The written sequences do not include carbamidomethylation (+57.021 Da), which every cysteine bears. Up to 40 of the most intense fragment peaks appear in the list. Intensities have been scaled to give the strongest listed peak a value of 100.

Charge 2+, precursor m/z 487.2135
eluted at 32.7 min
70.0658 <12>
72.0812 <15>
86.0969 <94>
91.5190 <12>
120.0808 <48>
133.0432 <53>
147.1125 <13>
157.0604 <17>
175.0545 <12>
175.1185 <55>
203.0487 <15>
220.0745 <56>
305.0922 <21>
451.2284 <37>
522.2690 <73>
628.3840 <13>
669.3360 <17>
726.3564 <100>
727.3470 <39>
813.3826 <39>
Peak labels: 175.1185 (y(1)+), 451.2284 (y(3)+), 522.2690 (y(4)+), 669.3360 (y(5)+), 726.3564 (y(6)+), 813.3826 (y(7)+), 305.0922 (b(3)+), 133.0432 (a(1)+), 220.0745 (a(2)+), 120.0808 (Imm-F)
Peptide call: CSGFAFER
Match probability: 99%
Calculated monoisotopic mass: 972.4124 Da
Precursor mass error: +0.1 ppm
Intensity explained: 67%
Bond coverage: 6 of 7
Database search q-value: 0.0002
Precursor neutral mass: 972.412 Da

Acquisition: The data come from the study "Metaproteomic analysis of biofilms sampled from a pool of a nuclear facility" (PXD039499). Sample details: organism: biofilm bacterial community (Sphingomonas, Caulobacter, Acidovorax); material: biofilm scraped from pool wall; setting: storage pool for radioactive materials in a nuclear facility. Proteolysis: trypsin. Data were collected on Q Exactive HF.